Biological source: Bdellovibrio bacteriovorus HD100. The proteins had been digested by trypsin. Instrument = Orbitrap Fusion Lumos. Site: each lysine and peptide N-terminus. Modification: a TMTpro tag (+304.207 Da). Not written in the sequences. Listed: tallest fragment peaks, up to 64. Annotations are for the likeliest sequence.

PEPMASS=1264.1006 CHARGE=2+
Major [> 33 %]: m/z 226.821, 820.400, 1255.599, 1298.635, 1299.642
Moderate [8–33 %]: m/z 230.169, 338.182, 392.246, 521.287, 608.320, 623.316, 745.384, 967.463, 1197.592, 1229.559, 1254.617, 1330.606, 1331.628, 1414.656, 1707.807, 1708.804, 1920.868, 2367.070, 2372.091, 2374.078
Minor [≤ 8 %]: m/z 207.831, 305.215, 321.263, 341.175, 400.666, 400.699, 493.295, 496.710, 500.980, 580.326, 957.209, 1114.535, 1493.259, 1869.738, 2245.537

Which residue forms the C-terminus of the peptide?
Residue: arginine (R).

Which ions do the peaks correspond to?
y2 338.182
y5 623.316
y10 1197.592
y11 1298.635
y14 1707.807
b1 392.246
b2 521.287
b3 608.320
b5 820.400
b6 967.463
b7 1114.535
b8 1229.559
b9 1330.606
a2 493.295
a3 580.326
precursor-NH3 2+ 1255.599
intact tag 305.215
y11 13C 1299.642
y14 13C 1708.804

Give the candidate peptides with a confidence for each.
SESPDFFDTPSQVYGVEYR
Probability: 99%

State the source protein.
FecR protein domain-containing protein (Bd3031, Q6MIW4), residues 886 to 904.

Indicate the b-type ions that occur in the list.
b1, b2, b3, b5, b6, b7, b8 and b9.

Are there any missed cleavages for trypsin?
No missed sites.